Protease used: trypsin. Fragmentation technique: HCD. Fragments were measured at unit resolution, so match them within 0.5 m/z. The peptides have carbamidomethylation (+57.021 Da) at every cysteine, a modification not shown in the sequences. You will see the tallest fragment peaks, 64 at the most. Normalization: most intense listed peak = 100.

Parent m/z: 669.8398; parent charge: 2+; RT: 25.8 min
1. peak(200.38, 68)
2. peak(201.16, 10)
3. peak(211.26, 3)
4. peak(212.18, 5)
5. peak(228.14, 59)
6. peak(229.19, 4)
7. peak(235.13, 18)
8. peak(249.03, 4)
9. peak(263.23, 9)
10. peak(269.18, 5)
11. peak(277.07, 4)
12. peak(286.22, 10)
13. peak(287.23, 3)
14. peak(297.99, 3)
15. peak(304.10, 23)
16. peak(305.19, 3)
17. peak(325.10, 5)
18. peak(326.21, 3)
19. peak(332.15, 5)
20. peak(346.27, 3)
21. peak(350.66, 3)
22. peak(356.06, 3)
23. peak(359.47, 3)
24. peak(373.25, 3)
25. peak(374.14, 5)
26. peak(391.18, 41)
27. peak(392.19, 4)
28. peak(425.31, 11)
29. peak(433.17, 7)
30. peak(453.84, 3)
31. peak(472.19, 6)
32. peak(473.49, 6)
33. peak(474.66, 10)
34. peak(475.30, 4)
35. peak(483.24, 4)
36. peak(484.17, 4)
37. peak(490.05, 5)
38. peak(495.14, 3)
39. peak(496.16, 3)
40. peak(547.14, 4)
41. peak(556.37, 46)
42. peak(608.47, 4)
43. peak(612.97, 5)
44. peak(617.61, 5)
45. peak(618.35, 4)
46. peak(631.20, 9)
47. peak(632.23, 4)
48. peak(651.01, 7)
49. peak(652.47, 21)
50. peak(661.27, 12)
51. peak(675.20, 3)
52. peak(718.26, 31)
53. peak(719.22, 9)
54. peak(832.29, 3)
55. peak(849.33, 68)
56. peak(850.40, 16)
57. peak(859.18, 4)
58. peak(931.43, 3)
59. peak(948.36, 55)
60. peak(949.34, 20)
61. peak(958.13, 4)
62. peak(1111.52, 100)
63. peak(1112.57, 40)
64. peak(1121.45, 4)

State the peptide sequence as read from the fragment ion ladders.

From precursor m/z 669.8398 and charge 2+, the neutral mass comes to 1337.665 Da.

y series (read from the C-terminus; start 19.018, water plus a proton):
y2 304.10: +285.08 = maybe E + R, or V + W; order not shown
y3 433.17: +129.07 = E
y? 631.20: +198.03 = maybe P + T, or V + V; order not shown
y? 718.26: +87.06 = S
y? 849.33: +131.07 = M
y? 948.36: +99.03 = V
y? 1111.52: +163.16 = Y
Remaining mass between the last y ion and MH+: 227.15 = maybe A + R, or K/Q + V, or L/I + N; order not shown

From a start of one proton (1.007), the b ions read from the N-terminal end:
b2 228.14: +227.13 = maybe A + R, or K/Q + V, or L/I + N; order not shown
b3 391.18: +163.04 = Y

From these steps alone: {227.13}YVMS{198.03}E{285.08}.

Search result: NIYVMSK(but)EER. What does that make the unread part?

NI weighs 227.127, for the gap of 227.13.
K(but) weighs 198.137, for the gap of 198.03.
ER weighs 285.144, for the gap of 285.08.
Total: 1337.665 Da calculated, 1337.665 Da from the precursor.

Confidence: strong
Interpreted peaks:
mz,ion
304.10,y(2)
433.17,y(3)
631.20,y(4)
718.26,y(5)
849.33,y(6)
425.31,y(6)²⁺
948.36,y(7)
474.66,y(7)²⁺
1111.52,y(8)
556.37,y(8)²⁺
228.14,b(2)
391.18,b(3)
832.29,y(6)-NH3
931.43,y(7)-NH3
373.25,b(3)-H2O
374.14,b(3)-NH3
472.19,b(4)-H2O
392.19,b(3) M+1
632.23,y(4) M+1
719.22,y(5) M+1
850.40,y(6) M+1
949.34,y(7) M+1
1112.57,y(8) M+1